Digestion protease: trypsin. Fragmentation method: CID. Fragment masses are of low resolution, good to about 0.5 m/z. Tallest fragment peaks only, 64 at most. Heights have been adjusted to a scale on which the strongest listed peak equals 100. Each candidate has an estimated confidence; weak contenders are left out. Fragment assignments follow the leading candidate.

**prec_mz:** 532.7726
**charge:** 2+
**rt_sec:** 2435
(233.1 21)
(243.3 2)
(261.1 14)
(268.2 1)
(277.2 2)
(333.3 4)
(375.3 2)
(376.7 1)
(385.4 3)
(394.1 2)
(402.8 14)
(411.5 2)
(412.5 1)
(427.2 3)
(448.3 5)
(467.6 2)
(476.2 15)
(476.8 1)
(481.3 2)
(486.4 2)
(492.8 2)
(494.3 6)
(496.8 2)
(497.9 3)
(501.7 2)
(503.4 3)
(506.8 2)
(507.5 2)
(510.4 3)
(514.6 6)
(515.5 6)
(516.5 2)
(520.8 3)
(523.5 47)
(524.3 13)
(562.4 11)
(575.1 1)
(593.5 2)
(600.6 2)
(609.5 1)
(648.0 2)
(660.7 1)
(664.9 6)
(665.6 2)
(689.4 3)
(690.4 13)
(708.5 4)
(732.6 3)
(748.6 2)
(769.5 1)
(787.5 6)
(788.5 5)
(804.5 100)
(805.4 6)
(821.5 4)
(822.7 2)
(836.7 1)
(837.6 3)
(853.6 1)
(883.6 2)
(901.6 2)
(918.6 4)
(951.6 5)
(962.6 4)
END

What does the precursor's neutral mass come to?
Using (m/z − 1.00728) × 2, the mass is 1063.531 Da.

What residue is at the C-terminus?
Lysine [K].

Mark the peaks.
{"333.3": "y3", "448.3": "y4", "562.4": "y5", "690.4": "y6", "804.5": "y7", "402.8": "y7++", "951.6": "y8", "476.2": "y8++", "261.1": "b2", "375.3": "b3", "503.4": "b4", "918.6": "b8", "787.5": "y7-NH3", "243.3": "b2-H2O", "486.4": "b4-NH3", "233.1": "a2", "523.5": "prec-H2O++", "805.4": "y7 13C"}

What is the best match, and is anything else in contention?
LFNQNDSVK (prob. 0.99)

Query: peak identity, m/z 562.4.
m/z 562.4 is y5: the last 5 residues (NDSVK), charge 1+.